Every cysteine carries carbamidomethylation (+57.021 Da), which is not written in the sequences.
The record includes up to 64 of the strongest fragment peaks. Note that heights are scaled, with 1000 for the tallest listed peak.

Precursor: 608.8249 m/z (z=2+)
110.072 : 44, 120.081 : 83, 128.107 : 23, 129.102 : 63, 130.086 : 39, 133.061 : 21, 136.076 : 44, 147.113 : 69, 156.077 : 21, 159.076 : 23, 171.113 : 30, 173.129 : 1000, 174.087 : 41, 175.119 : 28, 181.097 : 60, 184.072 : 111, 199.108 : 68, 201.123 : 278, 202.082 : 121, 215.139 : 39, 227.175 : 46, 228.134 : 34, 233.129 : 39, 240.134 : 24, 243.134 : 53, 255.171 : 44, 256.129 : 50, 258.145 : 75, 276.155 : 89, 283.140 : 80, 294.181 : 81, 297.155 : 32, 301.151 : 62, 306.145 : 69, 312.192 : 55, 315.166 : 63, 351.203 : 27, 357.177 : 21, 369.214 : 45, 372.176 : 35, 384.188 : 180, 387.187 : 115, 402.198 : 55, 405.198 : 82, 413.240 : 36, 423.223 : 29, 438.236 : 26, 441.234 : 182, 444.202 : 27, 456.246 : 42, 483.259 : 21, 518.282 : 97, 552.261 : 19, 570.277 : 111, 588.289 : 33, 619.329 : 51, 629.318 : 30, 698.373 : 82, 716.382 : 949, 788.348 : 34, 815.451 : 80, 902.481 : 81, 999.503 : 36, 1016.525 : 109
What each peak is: 147.11 (y1) | 276.16 (y2) | 405.20 (y3) | 518.28 (y4) | 619.33 (y5) | 716.38 (y6) | 815.45 (y7) | 902.48 (y8) | 1016.53 (y9) | 201.12 (b2) | 315.17 (b3) | 402.20 (b4) | 129.10 (y1-H2O) | 130.09 (y1-NH3) | 258.15 (y2-H2O) | 387.19 (y3-H2O) | 698.37 (y6-H2O) | 999.50 (y9-NH3) | 297.16 (b3-H2O) | 384.19 (b4-H2O) | 483.26 (b5-H2O) | 173.13 (a2) | 171.11 (int PT-CO) | 174.09 (int NS-CO) | 181.10 (int PT-H2O) | 184.07 (int NS-H2O) | 199.11 (int PT) | 202.08 (int NS) | 215.14 (int TL) | 228.13 (int LN) | 243.13 (int LE) | 283.14 (int NSV-H2O) | 294.18 (int PTL-H2O) | 301.15 (int NSV) | 312.19 (int PTL) | 372.18 (int LEE) | 441.23 (int PTLE) | 570.28 (int PTLEE)
Peptide: SLNSVPTLEEK (99%)
Molecular formula: C52H89N13O20 | Theoretical neutral mass: 1215.6347 Da | Mass error: +0.5 ppm | Share of listed intensity explained: 84% | Measured neutral mass: 1215.635 Da | Order not shown by the fragments: S1-L2

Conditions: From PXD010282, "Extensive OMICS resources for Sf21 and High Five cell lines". Organisms in this study: Spodoptera frugiperda and Trichoplusia ni. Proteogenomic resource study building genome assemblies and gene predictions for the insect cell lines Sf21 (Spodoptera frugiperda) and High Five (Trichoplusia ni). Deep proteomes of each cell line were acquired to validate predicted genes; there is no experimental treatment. Sample conditions: strain: Sf21; material: cells; extract: tryptic peptides, high pH reversed-phase prefractionated; method: MaxQuant Andromeda peak list, HCD FTMS. Digested with trypsin. Charge deconvolution was applied to those fragments whose charge was readable.